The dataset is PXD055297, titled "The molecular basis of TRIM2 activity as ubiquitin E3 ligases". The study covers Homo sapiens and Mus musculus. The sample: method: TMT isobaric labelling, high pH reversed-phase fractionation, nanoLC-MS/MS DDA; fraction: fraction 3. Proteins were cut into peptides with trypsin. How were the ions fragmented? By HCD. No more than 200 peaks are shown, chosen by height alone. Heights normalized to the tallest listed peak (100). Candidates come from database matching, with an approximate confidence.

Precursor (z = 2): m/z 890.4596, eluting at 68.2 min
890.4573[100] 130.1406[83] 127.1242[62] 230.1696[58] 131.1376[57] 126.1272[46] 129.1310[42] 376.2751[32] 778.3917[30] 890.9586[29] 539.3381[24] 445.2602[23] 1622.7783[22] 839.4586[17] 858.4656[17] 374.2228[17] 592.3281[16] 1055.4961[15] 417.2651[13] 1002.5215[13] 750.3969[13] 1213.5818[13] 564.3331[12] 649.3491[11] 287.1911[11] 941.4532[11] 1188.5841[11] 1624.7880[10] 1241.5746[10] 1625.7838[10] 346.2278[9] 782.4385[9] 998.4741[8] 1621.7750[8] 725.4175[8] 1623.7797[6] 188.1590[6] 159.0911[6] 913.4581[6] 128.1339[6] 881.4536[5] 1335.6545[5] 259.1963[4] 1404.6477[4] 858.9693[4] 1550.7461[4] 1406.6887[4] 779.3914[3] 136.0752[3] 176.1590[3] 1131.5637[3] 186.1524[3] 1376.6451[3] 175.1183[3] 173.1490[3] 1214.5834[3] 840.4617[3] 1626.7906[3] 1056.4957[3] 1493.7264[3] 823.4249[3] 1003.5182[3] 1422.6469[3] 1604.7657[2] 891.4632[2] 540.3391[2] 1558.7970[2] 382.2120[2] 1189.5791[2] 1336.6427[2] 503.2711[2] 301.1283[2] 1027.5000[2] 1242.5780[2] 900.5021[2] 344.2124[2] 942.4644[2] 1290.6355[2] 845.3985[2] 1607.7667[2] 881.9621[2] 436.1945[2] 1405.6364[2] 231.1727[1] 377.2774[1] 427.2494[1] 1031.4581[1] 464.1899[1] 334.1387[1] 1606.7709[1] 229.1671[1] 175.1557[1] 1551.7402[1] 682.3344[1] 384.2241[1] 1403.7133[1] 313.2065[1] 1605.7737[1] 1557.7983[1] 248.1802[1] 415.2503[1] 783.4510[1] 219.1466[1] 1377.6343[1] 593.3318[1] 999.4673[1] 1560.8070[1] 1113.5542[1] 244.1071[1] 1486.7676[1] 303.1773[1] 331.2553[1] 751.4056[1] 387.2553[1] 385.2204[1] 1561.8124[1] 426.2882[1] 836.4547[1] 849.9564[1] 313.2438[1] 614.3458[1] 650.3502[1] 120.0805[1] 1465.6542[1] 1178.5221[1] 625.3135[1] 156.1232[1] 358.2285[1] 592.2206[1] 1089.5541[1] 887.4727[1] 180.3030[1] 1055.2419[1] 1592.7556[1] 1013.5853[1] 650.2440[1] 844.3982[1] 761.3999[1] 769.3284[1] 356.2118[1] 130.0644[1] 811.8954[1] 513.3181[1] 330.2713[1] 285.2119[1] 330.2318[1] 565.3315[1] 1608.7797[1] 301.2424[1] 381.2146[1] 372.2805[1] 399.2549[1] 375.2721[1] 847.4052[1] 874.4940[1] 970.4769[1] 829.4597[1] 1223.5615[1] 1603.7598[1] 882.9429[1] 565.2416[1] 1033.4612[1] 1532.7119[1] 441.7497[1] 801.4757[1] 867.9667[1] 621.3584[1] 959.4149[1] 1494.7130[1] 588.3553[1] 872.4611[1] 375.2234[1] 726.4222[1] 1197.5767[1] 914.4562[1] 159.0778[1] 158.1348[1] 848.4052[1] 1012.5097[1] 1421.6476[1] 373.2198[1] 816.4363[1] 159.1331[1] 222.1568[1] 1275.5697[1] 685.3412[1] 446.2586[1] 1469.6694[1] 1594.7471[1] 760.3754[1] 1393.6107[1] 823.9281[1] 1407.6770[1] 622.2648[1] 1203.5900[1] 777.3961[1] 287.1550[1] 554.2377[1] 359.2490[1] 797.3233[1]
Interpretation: [+229.1629]-GSAFGEYGGWYK[+229.1629]
ID confidence: 0.99
Close rivals: none
Mods: a TMT 6/10/11-plex tag on the N-terminus and a TMT 6/10/11-plex tag on K12 | Chemical formula: C79[13C]8H120N16[15N]2O22 | Theoretical neutral mass: 1778.9034 Da | Share of listed intensity explained: 81% | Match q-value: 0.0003 | Organism: Mus musculus | Precursor neutral mass: 1778.905 Da | Order not shown by the fragments: none
What each peak is: prec++ (890.4573) | tag reporter (130.1406) | tag reporter (127.1242) | whole tag (230.1696) | tag reporter (131.1376) | tag reporter (126.1272) | tag reporter (129.1310) | y1 (376.2751) | b6 (778.3917) | prec++ isotope (890.9586) | y2 (539.3381) | b3 (445.2602) | y5 (839.4586) | b2 (374.2228) | b4 (592.3281) | b9 (1055.4961) | a3 (417.2651) | y6 (1002.5215) | a6 (750.3969) | a10 (1213.5818) | a4 (564.3331) | b5 (649.3491) | b1 (287.1911) | b7 (941.4532) | y8 (1188.5841) | b10 (1241.5746) | a2 (346.2278) | y4 (782.4385) | b8 (998.4741) | y3 (725.4175) | imm. W (159.0911) | a7 (913.4581) | tag reporter (128.1339) | prec-H2O++ (881.4536) | y9 (1335.6545) | a1 (259.1963) | b11 (1404.6477) | y10 (1406.6887) | b6 isotope (779.3914) | imm. Y (136.0752) | y7 (1131.5637) | a11 (1376.6451) | a10 isotope (1214.5834) | y5 isotope (840.4617) | b9 isotope (1056.4957) | y11 (1493.7264) | y6 isotope (1003.5182) | prec++ 2nd isotope (891.4632) | y2 isotope (540.3391) | y8 isotope (1189.5791) | internal GGW (301.1283) | a9 (1027.5000) | b10 isotope (1242.5780) | b7 isotope (942.4644) | prec-H2O++ isotope (881.9621) | whole tag isotope (231.1727) | y1 isotope (377.2774) | b3-H2O (427.2494) | internal YGGW (464.1899) | internal FGE (334.1387) | b4 isotope (593.3318) | y7-H2O (1113.5542) | internal GW (244.1071) | a6 isotope (751.4056) | b5 isotope (650.3502) | imm. F (120.0805) | b2-H2O (356.2118) | a4 isotope (565.3315) | a8 (970.4769) | b10-H2O (1223.5615) | a5 (621.3584) | b2 isotope (375.2234) | y3 isotope (726.4222) | a7 isotope (914.4562) | internal SA (159.0778) | b6-H2O (760.3754) | y1-NH3 (359.2490)